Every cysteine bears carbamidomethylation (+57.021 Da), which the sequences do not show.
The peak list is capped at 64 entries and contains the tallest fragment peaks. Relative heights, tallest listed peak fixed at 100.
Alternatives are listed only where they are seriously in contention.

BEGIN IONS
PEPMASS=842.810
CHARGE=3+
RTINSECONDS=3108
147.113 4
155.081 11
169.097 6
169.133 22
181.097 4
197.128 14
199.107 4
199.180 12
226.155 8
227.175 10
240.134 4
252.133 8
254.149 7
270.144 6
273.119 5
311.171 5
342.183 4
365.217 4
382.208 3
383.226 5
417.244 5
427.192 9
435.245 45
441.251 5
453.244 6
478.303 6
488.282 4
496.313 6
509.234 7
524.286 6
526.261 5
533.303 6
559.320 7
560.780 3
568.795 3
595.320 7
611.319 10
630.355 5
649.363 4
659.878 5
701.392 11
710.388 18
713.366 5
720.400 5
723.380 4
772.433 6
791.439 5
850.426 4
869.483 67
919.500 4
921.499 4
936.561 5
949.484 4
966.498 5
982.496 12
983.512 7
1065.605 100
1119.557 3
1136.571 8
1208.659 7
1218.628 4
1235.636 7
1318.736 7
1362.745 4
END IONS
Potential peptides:
  ILPTAPMLVTGNPGVPVPAAAAAAAQK	0.99
Formula: C114H192N30O32S; Monoisotopic mass: 2525.4040 Da; Share of listed intensity explained: 75%; Measured neutral mass: 2525.408 Da
Peak annotations:
y12: 1065.61
y10: 869.48
y10++: 435.25
int. VP-CO: 169.13
int. VP: 197.13
a2: 199.18
y8: 701.39
int. PG: 155.08
int. PTAPML: 611.32
b2: 227.18
int. PTA-H2O: 252.13
int. PGV: 254.15
y6: 559.32
b12: 1208.66
y15: 1318.74
y12++: 533.30
b5-H2O: 478.30
y9: 772.43
int. PTA: 270.14
b5: 496.31
int. PAAAAA: 453.24
int. AP: 169.10
int. PMLV: 441.25
int. TGN: 273.12
y15++: 659.88
b9: 936.56
int. PAAA: 311.17
y7: 630.36
y4: 417.24
int. LPTA: 383.23
int. PAA: 240.13
int. PML: 342.18
y5: 488.28
y1: 147.11
int. PT-H2O: 181.10
b14: 1362.75
int. PT: 199.11
int. PVPA: 365.22
int. PAAAA: 382.21

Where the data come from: Derived from Homo sapiens. Note that fragmentation was by HCD.